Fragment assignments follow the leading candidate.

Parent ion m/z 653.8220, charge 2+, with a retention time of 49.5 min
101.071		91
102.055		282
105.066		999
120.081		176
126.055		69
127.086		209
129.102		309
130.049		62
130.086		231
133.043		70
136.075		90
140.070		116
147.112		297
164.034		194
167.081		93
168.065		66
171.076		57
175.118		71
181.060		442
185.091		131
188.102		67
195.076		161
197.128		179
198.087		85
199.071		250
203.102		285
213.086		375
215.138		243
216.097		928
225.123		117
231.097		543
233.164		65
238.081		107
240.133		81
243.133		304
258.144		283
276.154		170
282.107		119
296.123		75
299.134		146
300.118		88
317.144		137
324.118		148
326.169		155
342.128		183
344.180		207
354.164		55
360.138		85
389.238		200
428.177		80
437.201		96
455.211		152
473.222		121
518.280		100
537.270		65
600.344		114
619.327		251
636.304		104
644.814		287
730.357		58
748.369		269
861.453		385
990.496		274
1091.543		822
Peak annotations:
- 147.112: y1 +K
- 276.154: y2 +E
- 389.238: y3 +L
- 518.280: y4 +E
- 619.327: y5 +T
- 748.369: y6 +E
- 861.453: y7 +L
- 990.496: y8 +E
- 1091.543: y9 +T
- 216.097: b2 +SQ
- 317.144: b3 +T
- 129.102: y1-18
- 130.086: y1-17
- 258.144: y2-18
- 730.357: y6-18
- 537.270: y9-18^2+
- 198.087: b2-18
- 199.071: b2-17
- 299.134: b3-18
- 300.118: b3-17
- 428.177: b4-18
- 188.102: a2
- 644.814: parent-18^2+
- 203.102: int(TE-28)
- 213.086: int(TE-18)
- 215.138: int(EL-28)
- 225.123: int(EL-18)
- 231.097: int(TE)
- 243.133: int(EL)
- 326.169: int(TEL-18)
- 342.128: int(ETE-18)
- 344.180: int(TEL)
- 360.138: int(ETE)
- 473.222: int(TELE)
- 101.071: Imm-Q
- 102.055: Imm-E
Candidates, best first:
1. SQTELETELEK 99%
Modified residues: none; Chemical formula: C54H91N13O24; Theoretical neutral mass: 1305.6300 Da; Residues whose order the peaks leave open: S1-Q2

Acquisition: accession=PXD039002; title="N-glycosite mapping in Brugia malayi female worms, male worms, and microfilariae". Sample species: Brugia malayi. Experimental condition: material: microfilariae; time: microfilariae; treatment: PNGase F deglycosylation in 18O water; extract: total tryptic peptides (no enrichment). The digestion used trypsin. Fragmentation: HCD; instrument: Q Exactive.